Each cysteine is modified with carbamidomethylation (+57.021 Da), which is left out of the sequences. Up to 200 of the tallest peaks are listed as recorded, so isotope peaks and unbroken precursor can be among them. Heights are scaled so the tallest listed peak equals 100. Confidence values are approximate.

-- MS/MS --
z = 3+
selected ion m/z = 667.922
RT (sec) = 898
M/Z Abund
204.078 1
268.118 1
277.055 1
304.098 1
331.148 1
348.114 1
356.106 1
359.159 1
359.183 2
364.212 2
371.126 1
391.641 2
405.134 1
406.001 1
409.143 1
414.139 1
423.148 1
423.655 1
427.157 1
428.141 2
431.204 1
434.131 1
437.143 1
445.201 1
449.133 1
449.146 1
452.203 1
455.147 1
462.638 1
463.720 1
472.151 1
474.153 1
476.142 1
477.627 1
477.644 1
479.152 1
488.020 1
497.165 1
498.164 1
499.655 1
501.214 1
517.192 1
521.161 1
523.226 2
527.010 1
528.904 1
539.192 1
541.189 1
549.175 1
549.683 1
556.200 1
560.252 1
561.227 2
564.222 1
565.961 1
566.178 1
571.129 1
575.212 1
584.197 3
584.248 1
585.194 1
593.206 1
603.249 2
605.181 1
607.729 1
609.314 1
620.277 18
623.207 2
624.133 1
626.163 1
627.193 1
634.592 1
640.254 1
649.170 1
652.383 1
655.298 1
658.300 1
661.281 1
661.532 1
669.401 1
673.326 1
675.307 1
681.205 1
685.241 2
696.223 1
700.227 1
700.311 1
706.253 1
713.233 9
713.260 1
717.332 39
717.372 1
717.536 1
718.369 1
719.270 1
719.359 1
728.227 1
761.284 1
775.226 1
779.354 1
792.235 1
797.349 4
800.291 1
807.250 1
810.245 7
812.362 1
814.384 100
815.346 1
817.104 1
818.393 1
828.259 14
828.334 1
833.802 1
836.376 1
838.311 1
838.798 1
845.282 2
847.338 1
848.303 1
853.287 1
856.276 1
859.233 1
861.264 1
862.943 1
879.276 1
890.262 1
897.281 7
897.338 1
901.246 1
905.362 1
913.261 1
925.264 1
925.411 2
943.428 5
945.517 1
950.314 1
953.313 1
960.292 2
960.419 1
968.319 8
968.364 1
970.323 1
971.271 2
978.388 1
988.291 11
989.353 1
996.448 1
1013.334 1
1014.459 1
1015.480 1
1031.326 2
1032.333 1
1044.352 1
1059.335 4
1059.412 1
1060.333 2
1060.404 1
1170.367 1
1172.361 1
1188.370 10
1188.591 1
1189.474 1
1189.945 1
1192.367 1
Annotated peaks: 523.226 y4; 620.277 y5 +P; 717.332 y6 +P; 814.384 y7 +P; 943.428 y8 +E; 1014.459 y9 +A; 455.147 b4; 584.197 b5 +E; 713.233 b6 +E; 828.259 b7 +D; 988.291 b8 +C; 1059.335 b9 +A; 1188.370 b10 +E; 603.249 y5-NH3; 700.311 y6-NH3; 797.349 y7-NH3; 925.411 y8-H2O; 996.448 y9-H2O; 437.143 b4-H2O; 566.178 b5-H2O; 348.114 b6-H2O++; 810.245 b7-H2O; 521.161 b9-H2O++; 1170.367 b10-H2O; 427.157 a4; 556.200 a5; 685.241 a6; 960.292 a8; 1031.326 a9; 476.142 internal-EDCA; 1032.333 a9 isotope; 1060.333 b9 isotope
Matches: {"DHSDEEDCAEPPPCSTR": "99%"}
Elemental formula: C77H116N24O35S2
Matched intensity: 67%
Bonds covered: 10 of 16
Precursor neutral mass: 2000.744 Da
Order not shown by the fragments: D1-D4, C14-R17

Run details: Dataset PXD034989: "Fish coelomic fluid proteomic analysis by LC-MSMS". The study characterises the proteome of rainbow trout coelomic fluid and looks for proteins that explain why salmonid eggs stay viable after ovulation. Coelomic fluid from three salmonid species was compared with ovarian fluid from non-salmonid fishes. Rainbow trout coelomic fluid was also fractionated by gel filtration and anion exchange, and the fractions that preserved egg viability were analysed. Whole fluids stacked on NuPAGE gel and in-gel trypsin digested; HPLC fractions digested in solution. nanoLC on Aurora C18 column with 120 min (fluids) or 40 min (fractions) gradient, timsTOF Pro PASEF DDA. Proteins were proteolysed with trypsin. Measured on timsTOF Pro.